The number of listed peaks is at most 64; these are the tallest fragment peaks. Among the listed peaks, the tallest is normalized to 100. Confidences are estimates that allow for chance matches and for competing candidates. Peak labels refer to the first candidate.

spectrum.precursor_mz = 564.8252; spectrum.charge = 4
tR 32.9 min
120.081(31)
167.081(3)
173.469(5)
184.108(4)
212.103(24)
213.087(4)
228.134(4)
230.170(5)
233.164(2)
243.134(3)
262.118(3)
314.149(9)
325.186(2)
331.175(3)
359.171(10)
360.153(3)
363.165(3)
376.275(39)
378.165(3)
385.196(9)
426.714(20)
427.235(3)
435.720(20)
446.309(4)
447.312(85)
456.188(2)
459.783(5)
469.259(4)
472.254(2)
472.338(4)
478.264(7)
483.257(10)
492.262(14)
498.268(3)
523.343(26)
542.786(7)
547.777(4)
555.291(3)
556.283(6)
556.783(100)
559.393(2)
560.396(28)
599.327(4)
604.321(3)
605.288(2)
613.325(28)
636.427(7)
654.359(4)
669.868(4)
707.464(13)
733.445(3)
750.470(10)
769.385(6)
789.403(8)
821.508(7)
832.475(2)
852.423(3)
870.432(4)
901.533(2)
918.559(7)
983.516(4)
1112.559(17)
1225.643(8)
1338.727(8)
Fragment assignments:
120.081 → immonium F
184.108 → internal-PN-CO
212.103 → internal-PN
230.170 → tag ion
243.134 → internal-LE
262.118 → internal-NF
325.186 → internal-LPN
359.171 → internal-PNF
376.275 → y1
385.196 → b5 2+
426.714 → b6-H2O 2+
435.720 → b6 2+
447.312 → y2
459.783 → y6 2+
472.254 → internal-LPNF
483.257 → b7-H2O 2+
492.262 → b7 2+
498.268 → b2
547.777 → b8-H2O 2+
555.291 → b3
556.783 → b8 2+
560.396 → y3
604.321 → b9-H2O 2+
613.325 → b9 2+
654.359 → b4
669.868 → b10 2+
707.464 → y4
769.385 → b5
821.508 → y5
852.423 → b6-H2O
870.432 → b6
901.533 → y6-NH3
918.559 → y6
983.516 → b7
1112.559 → b8
1225.643 → b9
1338.727 → b10
Peptide candidates:
  (tmt)-MHGVDTLEILPNFLAK(tmt) | firm
Chemical formula: C98[13C]8H172N22[15N]2O27S
Theoretical neutral mass: 2255.2754 Da
Backbone bonds with an ion: 14 of 15
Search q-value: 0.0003
From protein: G domain-containing protein (CTHT_0071850, G0SFR6)
Organism: Chaetomium thermophilum
Precursor neutral mass: 2255.272 Da
Order taken from the database: M1-H2

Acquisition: The sample originates from Thermochaetoides thermophila. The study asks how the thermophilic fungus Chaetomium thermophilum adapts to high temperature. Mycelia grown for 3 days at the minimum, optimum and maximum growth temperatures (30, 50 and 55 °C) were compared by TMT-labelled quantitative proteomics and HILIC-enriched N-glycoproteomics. Protein cleavage by trypsin. The measurements used Q Exactive Plus as the mass spectrometer and HCD for fragmentation.